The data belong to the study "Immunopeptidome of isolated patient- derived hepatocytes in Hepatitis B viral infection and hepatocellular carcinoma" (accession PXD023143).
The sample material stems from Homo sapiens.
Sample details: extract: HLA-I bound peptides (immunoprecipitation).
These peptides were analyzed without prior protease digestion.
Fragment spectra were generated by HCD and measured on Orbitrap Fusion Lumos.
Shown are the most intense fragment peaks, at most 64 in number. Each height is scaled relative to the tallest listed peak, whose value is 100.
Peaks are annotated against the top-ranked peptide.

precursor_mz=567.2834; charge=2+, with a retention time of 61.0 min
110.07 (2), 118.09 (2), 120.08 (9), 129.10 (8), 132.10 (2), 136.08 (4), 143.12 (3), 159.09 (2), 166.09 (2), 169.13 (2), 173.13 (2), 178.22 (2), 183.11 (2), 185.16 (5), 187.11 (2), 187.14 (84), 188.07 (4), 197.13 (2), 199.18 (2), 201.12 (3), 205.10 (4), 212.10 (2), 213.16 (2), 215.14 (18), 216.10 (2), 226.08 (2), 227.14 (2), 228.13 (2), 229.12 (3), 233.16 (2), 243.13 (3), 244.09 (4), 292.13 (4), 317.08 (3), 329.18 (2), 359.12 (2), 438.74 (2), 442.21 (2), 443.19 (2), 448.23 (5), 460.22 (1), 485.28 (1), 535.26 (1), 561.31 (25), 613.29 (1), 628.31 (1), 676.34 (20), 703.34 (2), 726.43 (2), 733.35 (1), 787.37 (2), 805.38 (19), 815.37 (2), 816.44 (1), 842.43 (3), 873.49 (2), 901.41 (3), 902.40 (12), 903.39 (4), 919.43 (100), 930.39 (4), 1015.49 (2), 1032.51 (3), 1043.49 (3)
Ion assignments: immonium W = 159.09, a2 = 187.14, b2-H2O = 197.13, internal-DL-CO = 201.12, y1 = 205.10, b2 = 215.14, internal-NE-CO = 216.10, internal-NE-H2O = 226.08, internal-LN = 228.13, internal-DL = 229.12, internal-NE = 244.09, y2 = 292.13, b3 = 329.18, internal-NED = 359.12, y3 = 448.23, y7++ = 460.22, y4 = 561.31, y5 = 676.34, y6-H2O = 787.37, y6 = 805.38, b7 = 842.43, y7-H2O = 901.41, y7-NH3 = 902.40, y7 = 919.43, y8-NH3 = 1015.49, y8 = 1032.51
Sequence: TLNEDLRSW (high, 99%)
PTMs: none; Formula: C49H76N14O17; Calculated mass: 1132.5513 Da; Intensity explained: 77%; Bonds covered: 8 of 8; Protein: HLA class I histocompatibility antigen, alpha chain E (HLA-E, P13747); Protein's organism: Homo sapiens; Observed mass: 1132.552 Da; Order not shown by the fragments: none